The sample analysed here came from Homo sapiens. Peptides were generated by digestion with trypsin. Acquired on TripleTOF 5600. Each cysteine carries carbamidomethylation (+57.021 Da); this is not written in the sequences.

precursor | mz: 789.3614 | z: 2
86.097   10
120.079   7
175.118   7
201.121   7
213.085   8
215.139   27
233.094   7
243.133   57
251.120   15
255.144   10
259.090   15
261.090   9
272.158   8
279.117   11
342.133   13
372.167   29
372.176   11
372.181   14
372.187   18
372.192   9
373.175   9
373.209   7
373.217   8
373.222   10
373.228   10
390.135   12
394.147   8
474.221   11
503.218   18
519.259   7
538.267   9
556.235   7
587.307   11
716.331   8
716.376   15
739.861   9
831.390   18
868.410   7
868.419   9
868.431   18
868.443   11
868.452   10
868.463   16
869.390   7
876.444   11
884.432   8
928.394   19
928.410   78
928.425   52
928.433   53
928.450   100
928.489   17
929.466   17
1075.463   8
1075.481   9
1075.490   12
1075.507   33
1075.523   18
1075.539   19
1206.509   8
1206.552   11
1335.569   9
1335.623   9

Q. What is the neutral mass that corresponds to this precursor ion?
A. Multiplying (m/z − 1.00728) by 2 gives a neutral mass of 1576.708 Da.

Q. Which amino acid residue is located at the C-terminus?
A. Arginine, written R.

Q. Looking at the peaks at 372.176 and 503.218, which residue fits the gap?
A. It works out to 131.042, which fits methionine (M) (residue mass 131.040).

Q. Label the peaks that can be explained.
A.
y1 +R	175.118
y3 +TP	373.217
y5 +VD	587.307
y7 +DE	831.390
y8 +P	928.433
y9 +F	1075.507
y9^2+	538.267
y10 +M	1206.552
y11 +E	1335.569
b2 +LE	243.133
b3 +E	372.176
b4 +M	503.218
y2-NH3	255.144
a2	215.139
internal EEM	390.135
L/I immonium	86.097
F immonium	120.079

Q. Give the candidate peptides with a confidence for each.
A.
1. LEEMFPDEVDTPR - very strong

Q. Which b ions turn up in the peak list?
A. b2, b3 and b4.

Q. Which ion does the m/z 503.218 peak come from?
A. mz=503.218; ion=b4; description=the first 4 residues (LEEM), charge 1+

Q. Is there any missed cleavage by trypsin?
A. None.